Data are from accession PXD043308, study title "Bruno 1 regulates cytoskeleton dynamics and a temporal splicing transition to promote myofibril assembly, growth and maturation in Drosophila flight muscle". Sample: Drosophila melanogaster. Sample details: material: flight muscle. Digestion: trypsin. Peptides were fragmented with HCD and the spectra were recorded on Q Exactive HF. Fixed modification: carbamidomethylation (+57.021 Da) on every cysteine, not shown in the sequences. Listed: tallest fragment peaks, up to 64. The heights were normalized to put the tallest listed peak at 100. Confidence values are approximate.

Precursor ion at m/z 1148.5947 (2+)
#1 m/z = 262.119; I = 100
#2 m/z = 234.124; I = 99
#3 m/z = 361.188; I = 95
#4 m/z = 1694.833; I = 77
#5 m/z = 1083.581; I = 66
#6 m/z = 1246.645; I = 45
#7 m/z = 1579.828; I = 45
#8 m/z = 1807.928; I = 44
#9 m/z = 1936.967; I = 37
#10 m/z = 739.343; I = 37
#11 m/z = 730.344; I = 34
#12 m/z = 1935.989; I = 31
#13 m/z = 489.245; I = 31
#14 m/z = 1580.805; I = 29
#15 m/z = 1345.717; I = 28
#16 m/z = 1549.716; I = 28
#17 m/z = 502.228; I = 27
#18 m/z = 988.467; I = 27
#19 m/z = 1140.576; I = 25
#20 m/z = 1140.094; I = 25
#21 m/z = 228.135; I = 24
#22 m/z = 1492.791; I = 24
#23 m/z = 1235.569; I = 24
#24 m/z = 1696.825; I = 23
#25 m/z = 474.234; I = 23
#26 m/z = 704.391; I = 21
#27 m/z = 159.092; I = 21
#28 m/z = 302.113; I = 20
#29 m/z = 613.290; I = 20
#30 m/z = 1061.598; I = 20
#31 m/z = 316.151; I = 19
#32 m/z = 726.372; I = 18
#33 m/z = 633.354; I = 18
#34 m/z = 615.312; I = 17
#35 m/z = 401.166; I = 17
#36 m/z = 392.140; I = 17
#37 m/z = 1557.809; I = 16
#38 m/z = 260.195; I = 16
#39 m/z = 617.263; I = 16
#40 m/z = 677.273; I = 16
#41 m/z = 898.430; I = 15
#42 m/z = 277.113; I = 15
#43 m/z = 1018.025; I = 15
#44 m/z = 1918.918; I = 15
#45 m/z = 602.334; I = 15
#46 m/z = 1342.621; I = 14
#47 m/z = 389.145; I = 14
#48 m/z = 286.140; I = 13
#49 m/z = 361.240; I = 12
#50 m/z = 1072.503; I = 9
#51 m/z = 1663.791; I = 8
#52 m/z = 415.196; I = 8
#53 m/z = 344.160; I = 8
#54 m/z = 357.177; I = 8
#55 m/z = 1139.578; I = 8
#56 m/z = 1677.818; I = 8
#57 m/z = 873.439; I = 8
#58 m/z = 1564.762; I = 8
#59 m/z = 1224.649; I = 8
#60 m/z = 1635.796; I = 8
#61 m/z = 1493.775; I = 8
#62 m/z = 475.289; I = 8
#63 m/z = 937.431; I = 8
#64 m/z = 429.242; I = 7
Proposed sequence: NFVQIDSFVYPFIAGTNTIK and a sodium ion in place of a proton (+21.982 Da), position not fixed by the fragments
Confidence: 0.90
Source protein: Larval serum protein 1 gamma chain (Lsp1gamma, P11997)
Location: 603-622
Observed mass: 2295.175 Da
Peak assignments: internal VQ (228.135) | a2+ (234.124) | y2+ (260.195) | b2+ (262.119) | b3-NH3+ (344.160) | b3+ (361.188) | y3+ (361.240) | y4+ (475.289) | b4+ (489.245) | b5+ (602.334) | y6+ (633.354) | y7+ (704.391) | b6+ (739.343) | y18++ (1018.025) | y10+ (1061.598) | b9+ (1072.503) | prec-H2O++ (1139.578) | prec-NH3++ (1140.094) | y11+ (1224.649) | b10+ (1235.569) | y14+ (1557.809) | b14+ (1663.791) | y15-NH3+ (1677.818) | y15+ (1694.833) | y16+ (1807.928) | b17-NH3+ (1918.918) | y17+ (1935.989)